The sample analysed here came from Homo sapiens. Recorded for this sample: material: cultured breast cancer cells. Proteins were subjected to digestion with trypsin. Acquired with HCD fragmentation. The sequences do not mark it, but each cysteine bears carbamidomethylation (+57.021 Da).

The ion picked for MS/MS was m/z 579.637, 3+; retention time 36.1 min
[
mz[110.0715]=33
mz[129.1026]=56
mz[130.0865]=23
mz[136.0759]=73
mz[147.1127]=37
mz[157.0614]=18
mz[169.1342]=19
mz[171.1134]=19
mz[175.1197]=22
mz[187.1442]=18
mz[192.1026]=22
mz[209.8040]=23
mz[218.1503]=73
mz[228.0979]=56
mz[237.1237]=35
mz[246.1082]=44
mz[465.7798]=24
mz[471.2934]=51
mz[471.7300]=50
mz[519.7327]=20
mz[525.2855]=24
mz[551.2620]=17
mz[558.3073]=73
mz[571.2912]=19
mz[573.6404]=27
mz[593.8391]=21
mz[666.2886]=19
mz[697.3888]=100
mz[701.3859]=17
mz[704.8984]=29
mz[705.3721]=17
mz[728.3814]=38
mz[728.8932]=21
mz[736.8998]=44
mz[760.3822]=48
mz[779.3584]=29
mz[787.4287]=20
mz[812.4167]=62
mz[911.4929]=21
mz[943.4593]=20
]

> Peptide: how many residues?
Residue count: 15.

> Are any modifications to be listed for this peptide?
Yes, the following: oxidation on M12.

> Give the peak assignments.
129.10 y1-H2O; 130.09 y1-NH3; 136.08 imm. Y; 147.11 y1; 218.15 y2; 237.12 a2; 525.29 y14(3+); 558.31 precursor-CH4SO(3+); 573.64 precursor-H2O(3+); 593.84 b10(2+); 666.29 y6; 701.39 y12(2+); 704.90 y13-CH4SO(2+); 728.38 y13-NH3(2+); 736.90 y13(2+); 760.38 b13(2+); 779.36 y7; 787.43 y14(2+)

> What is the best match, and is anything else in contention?
YTAKRQPILDAM(ox)DAK (99%)